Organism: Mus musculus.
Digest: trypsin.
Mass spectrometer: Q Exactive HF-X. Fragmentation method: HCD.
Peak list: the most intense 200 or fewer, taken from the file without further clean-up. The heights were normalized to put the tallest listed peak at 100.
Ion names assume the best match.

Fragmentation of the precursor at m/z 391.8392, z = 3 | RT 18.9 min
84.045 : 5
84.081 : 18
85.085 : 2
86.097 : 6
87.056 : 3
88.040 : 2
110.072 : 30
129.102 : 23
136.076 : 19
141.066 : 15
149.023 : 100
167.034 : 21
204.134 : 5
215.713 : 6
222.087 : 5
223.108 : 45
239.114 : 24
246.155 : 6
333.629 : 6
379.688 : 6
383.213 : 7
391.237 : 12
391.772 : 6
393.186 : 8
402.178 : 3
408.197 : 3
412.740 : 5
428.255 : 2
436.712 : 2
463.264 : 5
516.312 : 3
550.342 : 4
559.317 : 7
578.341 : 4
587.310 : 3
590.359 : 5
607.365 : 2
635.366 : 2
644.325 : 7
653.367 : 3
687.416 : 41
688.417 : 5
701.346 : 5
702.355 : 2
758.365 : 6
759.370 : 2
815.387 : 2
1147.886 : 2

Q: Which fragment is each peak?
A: 110.072 imm. H, 644.325 y6, 383.213 y3, 379.688 y8^2, 758.365 y8, 246.155 y2, 701.346 y7, 408.197 y9^2, 436.712 y10^2, 759.370 y8 M+1, 815.387 y9, 88.040 imm. D, 702.355 y7 M+1

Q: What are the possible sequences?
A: ADDGGGGGGFHAR
Match probability: 99%